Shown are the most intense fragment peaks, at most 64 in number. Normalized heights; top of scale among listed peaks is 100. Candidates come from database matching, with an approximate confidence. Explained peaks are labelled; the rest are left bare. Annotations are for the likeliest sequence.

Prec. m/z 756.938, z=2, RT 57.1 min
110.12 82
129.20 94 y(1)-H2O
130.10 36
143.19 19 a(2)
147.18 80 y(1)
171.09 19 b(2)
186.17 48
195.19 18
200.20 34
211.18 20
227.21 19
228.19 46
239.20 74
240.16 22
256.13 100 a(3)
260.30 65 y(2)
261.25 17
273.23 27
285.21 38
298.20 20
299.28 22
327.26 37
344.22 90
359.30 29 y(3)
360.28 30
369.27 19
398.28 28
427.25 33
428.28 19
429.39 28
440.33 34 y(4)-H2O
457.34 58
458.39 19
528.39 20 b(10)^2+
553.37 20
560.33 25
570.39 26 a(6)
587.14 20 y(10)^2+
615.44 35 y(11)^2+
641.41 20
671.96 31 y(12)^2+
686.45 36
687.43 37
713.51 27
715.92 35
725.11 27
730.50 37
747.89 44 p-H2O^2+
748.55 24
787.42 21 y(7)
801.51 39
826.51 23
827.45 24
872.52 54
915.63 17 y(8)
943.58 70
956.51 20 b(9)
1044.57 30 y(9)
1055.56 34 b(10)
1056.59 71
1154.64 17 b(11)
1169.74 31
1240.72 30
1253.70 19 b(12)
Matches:
#1 GLIGKEQDDVVVIK	almost certain, 99%
Modifications: none | Molecular formula: C67H117N17O22 | Intensity explained: 34% | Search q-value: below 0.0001 | Observed mass: 1511.861 Da

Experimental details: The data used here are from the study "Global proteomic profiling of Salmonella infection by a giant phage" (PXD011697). The sample was prepared from Salmonella phage SPN3US. Sample conditions: material: cells; medium: M9CA medium with glucose. Protease: trypsin. Acquisition instrument: Orbitrap Fusion Lumos. Expect fragment mass errors of up to 0.5 m/z.